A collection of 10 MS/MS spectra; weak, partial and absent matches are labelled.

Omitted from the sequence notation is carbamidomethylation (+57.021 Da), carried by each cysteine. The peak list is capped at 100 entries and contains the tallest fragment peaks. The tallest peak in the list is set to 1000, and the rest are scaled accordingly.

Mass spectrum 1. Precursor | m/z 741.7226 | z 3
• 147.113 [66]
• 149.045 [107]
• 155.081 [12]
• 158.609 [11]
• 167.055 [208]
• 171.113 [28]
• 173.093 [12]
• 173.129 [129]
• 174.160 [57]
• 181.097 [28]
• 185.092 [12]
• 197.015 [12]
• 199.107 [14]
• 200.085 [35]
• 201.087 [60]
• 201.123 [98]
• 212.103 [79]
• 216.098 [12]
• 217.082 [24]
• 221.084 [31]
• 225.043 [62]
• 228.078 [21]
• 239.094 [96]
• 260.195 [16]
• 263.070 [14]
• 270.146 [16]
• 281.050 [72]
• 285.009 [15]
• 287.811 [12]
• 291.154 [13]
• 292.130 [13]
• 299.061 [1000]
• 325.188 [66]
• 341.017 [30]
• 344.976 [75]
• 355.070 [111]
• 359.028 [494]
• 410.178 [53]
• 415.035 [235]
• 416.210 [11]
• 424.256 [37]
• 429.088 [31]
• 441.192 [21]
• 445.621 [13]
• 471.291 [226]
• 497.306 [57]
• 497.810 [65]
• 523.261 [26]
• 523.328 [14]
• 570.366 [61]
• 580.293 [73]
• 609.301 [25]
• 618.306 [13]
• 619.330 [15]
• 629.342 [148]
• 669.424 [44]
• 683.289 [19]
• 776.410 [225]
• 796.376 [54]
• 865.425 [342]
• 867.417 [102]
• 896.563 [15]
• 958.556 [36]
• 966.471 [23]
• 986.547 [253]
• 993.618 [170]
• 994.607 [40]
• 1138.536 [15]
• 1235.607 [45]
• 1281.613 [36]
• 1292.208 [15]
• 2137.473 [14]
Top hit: unidentified
Measured neutral mass: 2222.146 Da

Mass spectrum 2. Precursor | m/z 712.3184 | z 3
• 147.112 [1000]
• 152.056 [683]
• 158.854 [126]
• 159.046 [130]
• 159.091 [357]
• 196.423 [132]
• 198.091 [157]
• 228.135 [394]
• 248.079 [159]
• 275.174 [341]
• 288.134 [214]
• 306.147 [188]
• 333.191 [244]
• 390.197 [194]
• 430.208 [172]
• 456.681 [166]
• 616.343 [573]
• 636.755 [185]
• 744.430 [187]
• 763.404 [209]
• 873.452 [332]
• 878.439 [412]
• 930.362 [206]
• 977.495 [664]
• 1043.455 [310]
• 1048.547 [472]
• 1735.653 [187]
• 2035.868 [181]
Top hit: unknown
Measured neutral mass: 2133.933 Da

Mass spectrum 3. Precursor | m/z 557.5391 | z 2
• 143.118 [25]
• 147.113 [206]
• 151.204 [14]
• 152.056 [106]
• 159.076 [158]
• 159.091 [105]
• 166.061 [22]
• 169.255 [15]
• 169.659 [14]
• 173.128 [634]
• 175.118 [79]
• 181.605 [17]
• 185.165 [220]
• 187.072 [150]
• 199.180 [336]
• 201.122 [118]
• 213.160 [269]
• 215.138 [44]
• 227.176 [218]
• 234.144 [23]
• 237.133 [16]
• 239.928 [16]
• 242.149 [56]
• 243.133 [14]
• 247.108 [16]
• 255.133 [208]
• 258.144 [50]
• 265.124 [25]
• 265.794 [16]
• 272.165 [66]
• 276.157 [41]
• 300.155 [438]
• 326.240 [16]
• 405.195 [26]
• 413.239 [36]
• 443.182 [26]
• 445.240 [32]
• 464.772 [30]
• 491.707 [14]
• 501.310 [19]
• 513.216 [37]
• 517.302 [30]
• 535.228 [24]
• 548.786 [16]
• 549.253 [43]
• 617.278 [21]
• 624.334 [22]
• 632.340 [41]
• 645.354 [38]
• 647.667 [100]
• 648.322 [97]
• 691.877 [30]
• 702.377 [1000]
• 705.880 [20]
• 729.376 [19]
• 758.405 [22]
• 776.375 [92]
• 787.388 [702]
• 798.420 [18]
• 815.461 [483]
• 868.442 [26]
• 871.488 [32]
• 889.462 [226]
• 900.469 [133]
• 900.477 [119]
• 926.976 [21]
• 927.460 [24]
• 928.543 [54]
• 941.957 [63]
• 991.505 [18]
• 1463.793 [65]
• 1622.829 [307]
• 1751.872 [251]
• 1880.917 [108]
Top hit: unidentified
Measured neutral mass: 1113.064 Da

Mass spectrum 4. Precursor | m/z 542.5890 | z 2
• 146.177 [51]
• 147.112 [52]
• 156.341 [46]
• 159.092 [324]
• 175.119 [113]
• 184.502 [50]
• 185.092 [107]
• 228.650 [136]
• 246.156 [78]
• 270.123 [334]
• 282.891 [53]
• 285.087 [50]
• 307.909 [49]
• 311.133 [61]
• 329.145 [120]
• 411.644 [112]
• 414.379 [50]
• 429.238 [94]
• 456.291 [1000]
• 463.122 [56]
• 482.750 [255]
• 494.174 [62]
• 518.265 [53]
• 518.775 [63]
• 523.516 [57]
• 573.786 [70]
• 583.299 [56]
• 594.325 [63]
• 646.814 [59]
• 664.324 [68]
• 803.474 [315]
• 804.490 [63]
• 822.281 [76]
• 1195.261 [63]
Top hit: no peptide assigned
Measured neutral mass: 1083.163 Da

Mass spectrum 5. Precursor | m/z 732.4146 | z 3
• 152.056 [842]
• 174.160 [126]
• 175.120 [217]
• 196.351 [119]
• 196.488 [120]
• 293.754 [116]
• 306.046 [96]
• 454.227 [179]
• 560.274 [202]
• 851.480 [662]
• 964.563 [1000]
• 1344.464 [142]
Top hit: unidentified
Measured neutral mass: 2194.222 Da

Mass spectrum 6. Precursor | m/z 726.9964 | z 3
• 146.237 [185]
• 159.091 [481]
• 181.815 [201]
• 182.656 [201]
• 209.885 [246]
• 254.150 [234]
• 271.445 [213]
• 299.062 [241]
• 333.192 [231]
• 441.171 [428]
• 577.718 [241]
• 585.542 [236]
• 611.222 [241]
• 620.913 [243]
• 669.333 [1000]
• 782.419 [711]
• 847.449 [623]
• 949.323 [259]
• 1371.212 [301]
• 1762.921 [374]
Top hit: no reliable match
Measured neutral mass: 2177.967 Da

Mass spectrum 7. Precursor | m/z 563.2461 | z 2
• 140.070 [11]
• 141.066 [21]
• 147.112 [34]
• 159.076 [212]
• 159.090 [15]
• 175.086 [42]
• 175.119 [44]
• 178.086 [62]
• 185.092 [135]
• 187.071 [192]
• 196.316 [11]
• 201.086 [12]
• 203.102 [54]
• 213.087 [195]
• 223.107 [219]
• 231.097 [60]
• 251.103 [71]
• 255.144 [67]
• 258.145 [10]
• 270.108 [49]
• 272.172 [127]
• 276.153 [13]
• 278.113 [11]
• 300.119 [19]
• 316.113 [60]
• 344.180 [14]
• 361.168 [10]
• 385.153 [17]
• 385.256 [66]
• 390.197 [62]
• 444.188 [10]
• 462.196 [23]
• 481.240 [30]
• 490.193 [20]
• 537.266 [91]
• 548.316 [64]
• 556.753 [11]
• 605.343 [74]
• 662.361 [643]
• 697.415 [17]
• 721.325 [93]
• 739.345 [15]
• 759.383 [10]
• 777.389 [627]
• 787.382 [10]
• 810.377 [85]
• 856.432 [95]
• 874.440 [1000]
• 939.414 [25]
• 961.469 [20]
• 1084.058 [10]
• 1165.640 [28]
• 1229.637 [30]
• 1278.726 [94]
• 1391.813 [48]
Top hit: not identified
Measured neutral mass: 1124.478 Da

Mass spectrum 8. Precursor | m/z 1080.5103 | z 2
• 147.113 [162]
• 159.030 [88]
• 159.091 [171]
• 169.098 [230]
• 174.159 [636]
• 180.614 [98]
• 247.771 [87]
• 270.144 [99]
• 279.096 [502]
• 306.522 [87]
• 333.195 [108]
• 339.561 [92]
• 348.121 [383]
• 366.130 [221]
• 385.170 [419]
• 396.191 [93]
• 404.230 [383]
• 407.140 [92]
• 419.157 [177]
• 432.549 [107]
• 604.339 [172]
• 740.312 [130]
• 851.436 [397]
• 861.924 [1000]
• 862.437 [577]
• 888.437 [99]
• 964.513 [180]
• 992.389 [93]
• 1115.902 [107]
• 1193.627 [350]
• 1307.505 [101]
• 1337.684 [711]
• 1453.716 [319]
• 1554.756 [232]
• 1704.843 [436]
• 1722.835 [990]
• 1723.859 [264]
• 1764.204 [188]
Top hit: no reliable match
Measured neutral mass: 2159.006 Da

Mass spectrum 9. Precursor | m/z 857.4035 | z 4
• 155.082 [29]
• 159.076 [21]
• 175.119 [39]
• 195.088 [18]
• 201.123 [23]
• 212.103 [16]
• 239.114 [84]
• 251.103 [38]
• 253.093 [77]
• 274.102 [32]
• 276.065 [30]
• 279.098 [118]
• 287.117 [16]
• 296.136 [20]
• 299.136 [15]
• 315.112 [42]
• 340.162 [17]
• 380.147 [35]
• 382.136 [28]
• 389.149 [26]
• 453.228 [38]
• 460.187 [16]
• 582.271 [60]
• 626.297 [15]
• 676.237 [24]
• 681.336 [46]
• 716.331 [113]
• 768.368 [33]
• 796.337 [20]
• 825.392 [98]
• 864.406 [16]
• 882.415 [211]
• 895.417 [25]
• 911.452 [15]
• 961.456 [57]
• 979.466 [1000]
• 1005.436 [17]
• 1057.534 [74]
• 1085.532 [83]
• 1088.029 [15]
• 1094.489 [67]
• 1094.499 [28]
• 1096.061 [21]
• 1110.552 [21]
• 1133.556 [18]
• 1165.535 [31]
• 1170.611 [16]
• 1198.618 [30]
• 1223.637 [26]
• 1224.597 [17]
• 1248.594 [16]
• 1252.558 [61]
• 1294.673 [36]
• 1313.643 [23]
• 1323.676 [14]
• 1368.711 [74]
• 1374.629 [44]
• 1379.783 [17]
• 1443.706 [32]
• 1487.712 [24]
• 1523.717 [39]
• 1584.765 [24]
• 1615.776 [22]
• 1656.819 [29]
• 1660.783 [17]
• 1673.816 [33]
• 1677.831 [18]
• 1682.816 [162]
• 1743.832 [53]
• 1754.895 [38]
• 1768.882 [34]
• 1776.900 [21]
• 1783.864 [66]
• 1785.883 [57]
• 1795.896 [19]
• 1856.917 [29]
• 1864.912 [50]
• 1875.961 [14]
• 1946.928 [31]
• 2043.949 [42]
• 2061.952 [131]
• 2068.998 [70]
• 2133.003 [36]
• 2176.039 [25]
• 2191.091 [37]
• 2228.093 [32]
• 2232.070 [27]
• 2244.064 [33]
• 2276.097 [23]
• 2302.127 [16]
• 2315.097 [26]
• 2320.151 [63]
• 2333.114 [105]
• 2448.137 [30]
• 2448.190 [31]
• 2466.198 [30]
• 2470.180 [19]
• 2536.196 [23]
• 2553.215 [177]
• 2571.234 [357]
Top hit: YDTPGCPTLPHHLIALCDISADPGGSVEFMR
Probability correct: 99%
PTMs: only the fixed ones; Molecular formula: C149H228N40O47S3; Precursor error: +0.2 ppm; Measured neutral mass: 3425.585 Da; Order not shown by the fragments: Y1-D2, P4-L9, P10-A15, L16-C17, F29-M30
Peak identities:
155.082  int. PG
159.076  int. SA
175.119  y1
201.123  int. IS
212.103  int. PGG
251.103  a2
274.102  int. SAD
276.065  int. CD
279.098  b2
299.136  int. PGGS
315.112  int. PGC
380.147  b3
389.149  int. LCD
453.228  y3
460.187  int. ALCD
582.271  y4
626.297  int. PGCPTL
676.237  b6-H2O
681.336  y5
768.368  y6
825.392  y7
864.406  y8-H2O
882.415  y8
961.456  y9-H2O
979.466  y9
1005.436  b9
1085.532  y20-H2O(2+)
1088.029  b19(2+)
1094.489  y10
1165.535  y11
1252.558  y12
1584.765  b14-H2O
1673.816  b15
1768.882  b16-H2O
1946.928  b17
2043.949  b18-H2O
2061.952  b18
2244.064  b20-H2O
2315.097  b21-H2O
2333.114  b21
2448.137  b22

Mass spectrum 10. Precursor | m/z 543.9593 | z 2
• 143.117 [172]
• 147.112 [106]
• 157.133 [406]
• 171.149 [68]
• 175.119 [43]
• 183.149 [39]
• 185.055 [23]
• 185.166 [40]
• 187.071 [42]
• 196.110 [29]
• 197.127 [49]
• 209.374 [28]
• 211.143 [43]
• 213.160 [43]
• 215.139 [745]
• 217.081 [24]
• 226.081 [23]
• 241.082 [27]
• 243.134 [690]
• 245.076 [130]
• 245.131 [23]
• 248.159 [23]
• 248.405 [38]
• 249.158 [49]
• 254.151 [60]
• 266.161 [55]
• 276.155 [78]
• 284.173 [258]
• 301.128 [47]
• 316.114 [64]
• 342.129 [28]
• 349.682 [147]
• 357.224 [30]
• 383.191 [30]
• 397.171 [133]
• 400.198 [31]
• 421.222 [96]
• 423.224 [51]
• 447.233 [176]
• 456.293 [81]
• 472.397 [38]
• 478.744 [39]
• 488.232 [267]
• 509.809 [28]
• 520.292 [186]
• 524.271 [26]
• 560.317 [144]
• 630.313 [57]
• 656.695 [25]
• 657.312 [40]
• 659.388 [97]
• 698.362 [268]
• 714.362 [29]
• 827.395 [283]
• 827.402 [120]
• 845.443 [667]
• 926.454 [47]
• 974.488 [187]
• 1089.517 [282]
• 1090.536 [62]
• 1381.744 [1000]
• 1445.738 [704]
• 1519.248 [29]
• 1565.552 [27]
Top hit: no peptide assigned
Measured neutral mass: 1085.904 Da

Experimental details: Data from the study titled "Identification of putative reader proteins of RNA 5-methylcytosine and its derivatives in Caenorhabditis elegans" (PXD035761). This sample is of Caenorhabditis elegans origin. Digestion was done with trypsin. MS instrument: Q Exactive. Processing: isotope clusters collapsed and converted to charge 1; other peaks left as measured.